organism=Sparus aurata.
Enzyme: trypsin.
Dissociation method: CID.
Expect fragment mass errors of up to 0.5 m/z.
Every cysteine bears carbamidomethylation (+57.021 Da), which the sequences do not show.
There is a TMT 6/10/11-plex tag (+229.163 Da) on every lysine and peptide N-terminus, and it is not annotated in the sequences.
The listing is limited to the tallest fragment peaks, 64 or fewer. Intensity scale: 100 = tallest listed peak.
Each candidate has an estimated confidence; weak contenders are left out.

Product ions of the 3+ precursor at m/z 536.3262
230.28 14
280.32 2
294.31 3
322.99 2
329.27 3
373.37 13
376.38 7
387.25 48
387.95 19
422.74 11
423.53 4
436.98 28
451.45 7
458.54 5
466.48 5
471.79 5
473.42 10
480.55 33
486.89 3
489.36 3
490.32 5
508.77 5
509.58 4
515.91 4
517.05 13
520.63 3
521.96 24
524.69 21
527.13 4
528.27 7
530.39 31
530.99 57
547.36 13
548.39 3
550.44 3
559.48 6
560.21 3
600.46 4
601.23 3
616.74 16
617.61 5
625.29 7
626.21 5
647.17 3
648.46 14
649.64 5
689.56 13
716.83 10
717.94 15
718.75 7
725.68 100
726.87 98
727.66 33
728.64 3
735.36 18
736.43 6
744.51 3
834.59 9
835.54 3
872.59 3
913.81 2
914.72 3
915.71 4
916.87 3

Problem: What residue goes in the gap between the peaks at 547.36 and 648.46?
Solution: The peaks are 101.10 apart, matching threonine (T) with residue mass 101.05.

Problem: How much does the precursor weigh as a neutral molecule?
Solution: With 1.00728 as the proton mass, (m/z − 1.00728) × 3 = 1605.957 Da.

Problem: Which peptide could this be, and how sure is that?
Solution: KGEVSTGNK
Match confidence: high

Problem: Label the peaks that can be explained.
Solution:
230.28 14 none
280.32 2 none
294.31 3 none
322.99 2 none
329.27 3 none
373.37 13 none
376.38 7 y(1)
387.25 48 b(3)^2
387.95 19 none
422.74 11 none
423.53 4 none
436.98 28 b(4)^2
451.45 7 none
458.54 5 none
466.48 5 none
471.79 5 none
473.42 10 y(2)-NH3 or y(7)-H2O^2
480.55 33 b(5)^2
486.89 3 none
489.36 3 none
490.32 5 y(2)
508.77 5 none
509.58 4 none
515.91 4 none
517.05 13 none
520.63 3 none
521.96 24 b(6)-H2O^2
524.69 21 none
527.13 4 none
528.27 7 none
530.39 31 none
530.99 57 b(6)^2
547.36 13 y(3)
548.39 3 y(3) isotope
550.44 3 none
559.48 6 none
560.21 3 none
600.46 4 none
601.23 3 none
616.74 16 b(8)^2
617.61 5 none
625.29 7 none
626.21 5 none
647.17 3 none
648.46 14 y(4)
649.64 5 y(4) isotope
689.56 13 none
716.83 10 none
717.94 15 none
718.75 7 none
725.68 100 none
726.87 98 none
727.66 33 none
728.64 3 none
735.36 18 y(5)
736.43 6 y(5) isotope
744.51 3 none
834.59 9 y(6)
835.54 3 y(6) isotope
872.59 3 b(4)
913.81 2 none
914.72 3 none
915.71 4 none
916.87 3 none

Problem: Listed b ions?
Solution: b3, b4, b5, b6 and b8.

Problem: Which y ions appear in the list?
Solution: y1, y2, y3, y4, y5 and y6.

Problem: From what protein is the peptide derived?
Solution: Outer dynein arm docking complex subunit 1 (odad1, A0A671W6X0), residues 131 to 139.

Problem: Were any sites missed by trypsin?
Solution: Missed sites: 1, after K1.